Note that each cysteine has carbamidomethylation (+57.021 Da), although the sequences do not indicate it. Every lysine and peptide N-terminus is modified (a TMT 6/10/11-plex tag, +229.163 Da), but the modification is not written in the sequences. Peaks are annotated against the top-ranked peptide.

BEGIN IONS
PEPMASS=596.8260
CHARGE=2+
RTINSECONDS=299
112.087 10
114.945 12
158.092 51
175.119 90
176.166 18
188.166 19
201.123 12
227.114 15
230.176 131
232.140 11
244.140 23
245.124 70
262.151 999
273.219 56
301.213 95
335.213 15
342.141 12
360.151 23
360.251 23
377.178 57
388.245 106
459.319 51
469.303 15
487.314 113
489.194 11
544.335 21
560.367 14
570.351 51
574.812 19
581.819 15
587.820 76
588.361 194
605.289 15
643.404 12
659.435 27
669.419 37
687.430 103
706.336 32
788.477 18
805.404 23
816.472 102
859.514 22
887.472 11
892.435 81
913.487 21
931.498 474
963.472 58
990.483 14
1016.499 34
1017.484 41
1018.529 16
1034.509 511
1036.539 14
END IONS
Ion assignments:
112.09: R-NH3 immonium
158.09: y1-NH3
175.12: y1
201.12: int(VT)
244.14: y2-H2O
245.12: y2-NH3
262.15: y2
360.15: y3-NH3
360.25: a2
377.18: y3
388.25: b2
459.32: a3
469.30: b3-H2O
487.31: b3
489.19: y4-NH3
570.35: b4-H2O
587.82: parent-H2O++
588.36: b4
605.29: y5
659.44: a5
669.42: b5-H2O
687.43: b5
706.34: y6
788.48: a6
805.40: y7
816.47: b6
892.44: y8
913.49: b7-H2O
931.50: b7
1018.53: b8
Shortlist:
1. ASVTVEDSR (99%)
PTMs: only the fixed ones
Theoretical neutral mass: 1191.6298 Da
Precursor mass error: +6.4 ppm
Source protein: Ribosome-recycling factor (frr, P0A807)
Residues: 55-63
Species: Escherichia coli
Termini: one end was not made by the enzyme

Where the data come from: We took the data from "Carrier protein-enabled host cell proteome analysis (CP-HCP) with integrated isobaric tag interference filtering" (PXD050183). Biological source: Escherichia coli. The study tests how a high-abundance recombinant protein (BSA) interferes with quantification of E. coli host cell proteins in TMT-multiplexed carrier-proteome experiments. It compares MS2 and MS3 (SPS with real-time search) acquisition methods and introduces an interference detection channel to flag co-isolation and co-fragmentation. Sample conditions: strain: DH5-alpha; material: cell lysate digest; medium: LB broth. Proteolysis was carried out with trypsin. Fragmentation by HCD; spectra measured on Orbitrap Fusion.